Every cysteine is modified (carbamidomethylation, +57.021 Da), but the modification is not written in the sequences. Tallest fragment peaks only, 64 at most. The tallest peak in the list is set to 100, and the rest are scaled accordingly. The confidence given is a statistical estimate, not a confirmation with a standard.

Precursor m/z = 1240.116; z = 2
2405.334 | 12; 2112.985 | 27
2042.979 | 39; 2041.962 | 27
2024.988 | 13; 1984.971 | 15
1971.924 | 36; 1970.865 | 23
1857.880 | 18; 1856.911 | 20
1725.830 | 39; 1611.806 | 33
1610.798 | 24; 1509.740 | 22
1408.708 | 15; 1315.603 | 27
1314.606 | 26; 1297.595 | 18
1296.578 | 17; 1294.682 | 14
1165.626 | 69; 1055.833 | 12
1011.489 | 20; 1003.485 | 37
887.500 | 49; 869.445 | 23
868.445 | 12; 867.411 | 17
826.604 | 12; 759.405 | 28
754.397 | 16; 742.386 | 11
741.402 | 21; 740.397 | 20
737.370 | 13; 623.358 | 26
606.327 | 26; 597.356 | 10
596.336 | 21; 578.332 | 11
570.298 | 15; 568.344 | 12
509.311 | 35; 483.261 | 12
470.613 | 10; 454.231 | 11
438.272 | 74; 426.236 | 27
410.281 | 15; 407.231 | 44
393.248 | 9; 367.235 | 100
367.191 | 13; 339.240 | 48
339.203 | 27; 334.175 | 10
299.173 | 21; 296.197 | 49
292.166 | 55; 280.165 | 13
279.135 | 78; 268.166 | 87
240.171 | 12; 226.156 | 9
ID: APVVAANMDTTNEPSLQGLYKPY (confidence 99%)
Mods: none
Explained intensity: 70%
Cleavages seen: 16 of 22
Neutral mass: 2478.217 Da
Termini: one end was not made by the enzyme
Residues the ladder does not order: A1-V3, P14-L16, G18-L19, P22-Y23
Ion assignments:
2405.334 | 12 = n/a; 2112.985 | 27 = y_19
2042.979 | 39 = y_18 13C; 2041.962 | 27 = y_18
2024.988 | 13 = n/a; 1984.971 | 15 = n/a
1971.924 | 36 = n/a; 1970.865 | 23 = n/a
1857.880 | 18 = n/a; 1856.911 | 20 = n/a
1725.830 | 39 = y_15; 1611.806 | 33 = y_14 13C
1610.798 | 24 = y_14; 1509.740 | 22 = y_13
1408.708 | 15 = y_12; 1315.603 | 27 = b_13 13C
1314.606 | 26 = b_13; 1297.595 | 18 = b_13-NH3
1296.578 | 17 = b_13-H2O; 1294.682 | 14 = y_11
1165.626 | 69 = y_10; 1055.833 | 12 = n/a
1011.489 | 20 = n/a; 1003.485 | 37 = n/a
887.500 | 49 = n/a; 869.445 | 23 = n/a
868.445 | 12 = y_7; 867.411 | 17 = n/a
826.604 | 12 = n/a; 759.405 | 28 = n/a
754.397 | 16 = b_8; 742.386 | 11 = n/a
741.402 | 21 = n/a; 740.397 | 20 = y_6
737.370 | 13 = b_8-NH3; 623.358 | 26 = b_7
606.327 | 26 = b_7-NH3; 597.356 | 10 = n/a
596.336 | 21 = n/a; 578.332 | 11 = n/a
570.298 | 15 = y_4; 568.344 | 12 = n/a
509.311 | 35 = b_6; 483.261 | 12 = int PSLQG
470.613 | 10 = n/a; 454.231 | 11 = n/a
438.272 | 74 = b_5; 426.236 | 27 = int PSLQ
410.281 | 15 = n/a; 407.231 | 44 = y_3
393.248 | 9 = n/a; 367.235 | 100 = b_4
367.191 | 13 = n/a; 339.240 | 48 = a_4
339.203 | 27 = n/a; 334.175 | 10 = int GLY
299.173 | 21 = int LQG; 296.197 | 49 = int PVV
292.166 | 55 = int YK; 280.165 | 13 = n/a
279.135 | 78 = y_2; 268.166 | 87 = b_3
240.171 | 12 = a_3; 226.156 | 9 = int KP

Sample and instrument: The sample material stems from Galleria mellonella. The study asks whether wax worm (Galleria mellonella larva) saliva and its enzymes oxidize and depolymerize polyethylene. Saliva proteins were profiled by shotgun proteomics, and fractions from size exclusion and ion exchange chromatography were analysed to narrow down candidate oxidases. Experimental condition: material: saliva; time: larva; medium: beeswax. enzyme=trypsin. Acquired on Q Exactive HF.